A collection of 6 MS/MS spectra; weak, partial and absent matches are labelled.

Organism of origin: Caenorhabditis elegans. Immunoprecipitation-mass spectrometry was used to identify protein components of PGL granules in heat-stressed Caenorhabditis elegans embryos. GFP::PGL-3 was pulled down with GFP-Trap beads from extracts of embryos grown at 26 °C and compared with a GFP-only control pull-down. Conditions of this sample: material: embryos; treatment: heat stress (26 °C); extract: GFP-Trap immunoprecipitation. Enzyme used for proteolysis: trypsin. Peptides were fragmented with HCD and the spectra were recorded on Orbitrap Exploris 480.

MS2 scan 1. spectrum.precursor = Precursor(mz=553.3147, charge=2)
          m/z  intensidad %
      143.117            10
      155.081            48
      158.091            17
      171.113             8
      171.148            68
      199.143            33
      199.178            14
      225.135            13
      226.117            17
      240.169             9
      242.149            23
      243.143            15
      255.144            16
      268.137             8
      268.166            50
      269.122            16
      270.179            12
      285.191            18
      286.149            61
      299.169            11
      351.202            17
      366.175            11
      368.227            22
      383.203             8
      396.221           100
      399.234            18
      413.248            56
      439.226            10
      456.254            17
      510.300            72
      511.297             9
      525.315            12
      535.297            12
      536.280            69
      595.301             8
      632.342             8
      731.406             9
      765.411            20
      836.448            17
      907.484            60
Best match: VVAAGIETFAK - fairly high
Mods: none
Calculated mass: 1104.6179 Da
Error: -2.8 ppm
Bond coverage: 4 of 10
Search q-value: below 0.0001
Residues the ladder does not order: G5-I6, E7-K11
Ion assignments:
171.148,a2
199.143,b2
242.149,int VAA
270.179,b3
299.169,int VAAG
595.301,y5
765.411,y7
836.448,y8
907.484,y9

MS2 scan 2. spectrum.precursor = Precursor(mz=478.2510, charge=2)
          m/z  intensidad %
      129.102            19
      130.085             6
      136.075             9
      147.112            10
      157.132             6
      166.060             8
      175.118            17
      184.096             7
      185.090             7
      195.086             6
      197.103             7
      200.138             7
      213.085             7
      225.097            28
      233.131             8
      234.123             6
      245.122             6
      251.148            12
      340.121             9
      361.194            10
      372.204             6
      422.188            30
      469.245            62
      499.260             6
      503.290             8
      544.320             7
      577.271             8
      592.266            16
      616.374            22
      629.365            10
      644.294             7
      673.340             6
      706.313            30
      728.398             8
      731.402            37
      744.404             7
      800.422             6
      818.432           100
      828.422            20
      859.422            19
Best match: HSDLQISR - high
Mods: none
Calculated mass: 954.4883 Da
Error: -0.9 ppm
Bond coverage: 5 of 7
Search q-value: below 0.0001
Residues the ladder does not order: Q5-S7
Ion assignments:
175.118,y1
197.103,a2
225.097,b2
245.122,y2-NH3
340.121,b3
469.245,p-H2O++
503.290,y4
616.374,y5
731.402,y6
800.422,y7-H2O
818.432,y7

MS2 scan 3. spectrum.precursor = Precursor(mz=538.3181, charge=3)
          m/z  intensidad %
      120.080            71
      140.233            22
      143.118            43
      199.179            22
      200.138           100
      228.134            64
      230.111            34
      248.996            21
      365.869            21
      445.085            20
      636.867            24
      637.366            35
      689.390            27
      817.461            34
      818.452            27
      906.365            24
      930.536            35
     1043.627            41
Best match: NLITQLLQVDATKR - fairly high
Mods: none
Calculated mass: 1611.9308 Da
Error: +1.0 ppm
Bond coverage: 6 of 13
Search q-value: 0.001
Residues the ladder does not order: N1-L2, T4-Q5, V9-R14
Ion assignments:
200.138,a2
228.134,b2
230.111,int TQ
636.867,y11++
637.366,y11++ isotope
689.390,y6
817.461,y7
930.536,y8
1043.627,y9

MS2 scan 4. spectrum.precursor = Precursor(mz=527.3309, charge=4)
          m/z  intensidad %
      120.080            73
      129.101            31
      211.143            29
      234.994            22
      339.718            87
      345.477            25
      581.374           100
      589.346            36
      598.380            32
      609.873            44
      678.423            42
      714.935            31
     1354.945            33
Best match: KKEVLPPLELAPLPPVLPR - low
Ion assignments:
129.101,b2++
211.143,int LP
339.718,y6++
581.374,y5
598.380,b5
609.873,b11++
678.423,y6
714.935,b13++

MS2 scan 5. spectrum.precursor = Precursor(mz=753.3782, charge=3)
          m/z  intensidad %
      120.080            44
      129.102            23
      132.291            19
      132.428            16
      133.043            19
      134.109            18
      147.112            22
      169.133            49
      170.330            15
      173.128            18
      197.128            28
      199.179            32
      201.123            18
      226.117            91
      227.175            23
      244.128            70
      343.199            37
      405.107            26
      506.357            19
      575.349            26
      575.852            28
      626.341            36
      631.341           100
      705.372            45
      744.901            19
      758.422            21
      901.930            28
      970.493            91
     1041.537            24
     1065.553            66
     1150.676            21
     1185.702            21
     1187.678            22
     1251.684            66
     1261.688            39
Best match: GSVVLFDEC[Carbamidomethyl]PLAPDTHIIM[Oxidation]K - fairly high
Mods: carbamidomethylation on C9 and oxidation on M19
Calculated mass: 2257.1123 Da
Error: +0.2 ppm
Bond coverage: 8 of 19
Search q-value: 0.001
Residues the ladder does not order: G1-V3, F6-C9, P10-L11, P13-D14, T15-M19
Ion assignments:
120.080,imm F
129.102,y1-H2O
133.043,imm C(cam)
147.112,y1
199.179,int II-CO
226.117,b3-H2O
227.175,int II
244.128,b3
343.199,b4
405.107,int DEC[Carbamidomethyl]
626.341,y11++
758.422,y6
901.930,y15++
970.493,y8
1041.537,y9
1187.678,y11-CH4SO
1251.684,y11

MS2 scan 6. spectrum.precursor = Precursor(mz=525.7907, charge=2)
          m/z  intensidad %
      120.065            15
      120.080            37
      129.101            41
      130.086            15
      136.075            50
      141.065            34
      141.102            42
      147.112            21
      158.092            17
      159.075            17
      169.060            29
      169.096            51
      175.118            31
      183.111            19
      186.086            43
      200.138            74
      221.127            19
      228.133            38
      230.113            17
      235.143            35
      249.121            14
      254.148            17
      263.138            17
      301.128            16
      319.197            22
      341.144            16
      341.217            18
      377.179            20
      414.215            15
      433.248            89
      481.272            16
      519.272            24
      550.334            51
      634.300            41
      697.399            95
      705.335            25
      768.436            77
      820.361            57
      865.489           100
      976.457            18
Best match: ANPAFYVLR - high
Mods: none
Calculated mass: 1049.5658 Da
Error: +1.0 ppm
Bond coverage: 5 of 8
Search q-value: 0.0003
Residues the ladder does not order: A1-N2, Y6-L8
Ion assignments:
120.080,imm F
136.075,imm Y
141.102,int PA-CO
158.092,a2
169.060,b2-NH3
169.096,int PA
175.118,y1
186.086,b2
235.143,int YV-CO
263.138,int YV
433.248,y7++
550.334,y4
697.399,y5
768.436,y6
865.489,y7